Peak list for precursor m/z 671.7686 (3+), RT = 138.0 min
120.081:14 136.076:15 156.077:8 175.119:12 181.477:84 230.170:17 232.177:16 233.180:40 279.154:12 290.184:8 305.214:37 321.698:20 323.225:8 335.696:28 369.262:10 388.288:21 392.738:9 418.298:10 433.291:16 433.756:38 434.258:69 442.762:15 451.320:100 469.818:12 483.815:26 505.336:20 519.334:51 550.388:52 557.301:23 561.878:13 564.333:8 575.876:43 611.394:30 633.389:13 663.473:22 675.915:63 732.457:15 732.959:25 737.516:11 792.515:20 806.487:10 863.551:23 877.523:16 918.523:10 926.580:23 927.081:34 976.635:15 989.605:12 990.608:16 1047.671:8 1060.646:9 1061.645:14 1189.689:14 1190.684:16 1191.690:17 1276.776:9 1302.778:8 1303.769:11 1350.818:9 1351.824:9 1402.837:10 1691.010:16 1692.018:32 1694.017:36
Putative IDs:
#1 (tmtpro)-K(tmtpro)QTALAELVK(tmtpro) (confident)
Elemental formula: C73[13C]21H164N16[15N]6O24 | Mass error: +1.2 ppm | Matched intensity: 42% | Protein's organism: Mus musculus | Order taken from the database: none
Peak annotations: 451.320 y1; 675.915 b7++; 550.388 y2; 519.334 b4++; 575.876 b5++; 305.214 cleaved tag; 611.394 b6++; 483.815 b3++; 732.959 b8++ isotope; 863.551 y5; 663.473 y3; 792.515 y4; 433.291 b2++; 732.457 b8++; 976.635 y6; 737.516 b1; 369.262 b1++; 1351.824 b7 isotope; 1276.776 y9; 1350.818 b7; 1047.671 y7

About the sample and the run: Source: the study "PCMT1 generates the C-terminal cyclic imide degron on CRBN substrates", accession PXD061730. The study's record names Homo sapiens and Mus musculus. Sample details: run type: fraction series; material: hippocampus; tmt channels: wild type and Crbn knockout mice (4 each); fraction: 4. Enzyme used for proteolysis: trypsin. Instrument and fragmentation method: Orbitrap Eclipse, HCD.